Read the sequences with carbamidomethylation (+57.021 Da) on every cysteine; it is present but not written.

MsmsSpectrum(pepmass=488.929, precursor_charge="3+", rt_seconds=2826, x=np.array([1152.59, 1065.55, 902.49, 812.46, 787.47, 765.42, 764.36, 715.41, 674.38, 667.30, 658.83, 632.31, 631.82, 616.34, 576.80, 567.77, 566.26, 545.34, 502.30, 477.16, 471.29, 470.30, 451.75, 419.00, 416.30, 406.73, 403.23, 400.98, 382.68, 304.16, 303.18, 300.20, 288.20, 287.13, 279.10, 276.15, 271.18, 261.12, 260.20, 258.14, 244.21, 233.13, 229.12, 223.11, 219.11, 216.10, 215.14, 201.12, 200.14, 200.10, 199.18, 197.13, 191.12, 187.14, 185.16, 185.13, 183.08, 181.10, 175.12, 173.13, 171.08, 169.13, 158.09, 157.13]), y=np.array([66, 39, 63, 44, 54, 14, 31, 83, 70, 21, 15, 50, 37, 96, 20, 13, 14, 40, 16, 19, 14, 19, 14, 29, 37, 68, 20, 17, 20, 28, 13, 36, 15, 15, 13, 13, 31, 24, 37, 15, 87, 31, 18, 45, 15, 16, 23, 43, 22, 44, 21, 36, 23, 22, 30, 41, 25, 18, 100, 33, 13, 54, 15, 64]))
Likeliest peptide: IAQSYDLEEIRK
Match confidence: 99%
Close rivals: nothing close
PTMs: none; Formula: C64H105N17O22; Matched intensity: 30%; Bonds covered: 8 of 11; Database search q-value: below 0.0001; Protein: phospholipase A2 (EHI_200740, C4M3X9); Protein positions: 607-618
Interpreted peaks:
a2 157.13
b2 185.13
y3-17^2+ 200.14
int(AQS) 287.13
y3 416.30
y7^2+ 451.75
y4 545.34
y9^2+ 576.80
y10-18^2+ 631.82
y10-17^2+ 632.31
y5 674.38
y6 787.47
y7 902.49
y8 1065.55
y9 1152.59

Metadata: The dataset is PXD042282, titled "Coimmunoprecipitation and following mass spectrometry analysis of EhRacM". Sample organism: Entamoeba histolytica HM-1:IMSS. Sample conditions: strain: HM-1:IMSS; material: trophozoites; genotype: HA-EhRacM overexpression; treatment: DSP crosslinking; medium: BIS medium; extract: anti-HA co-immunoprecipitation eluate. The peptides result from digestion with trypsin. Run on Orbitrap Fusion Lumos.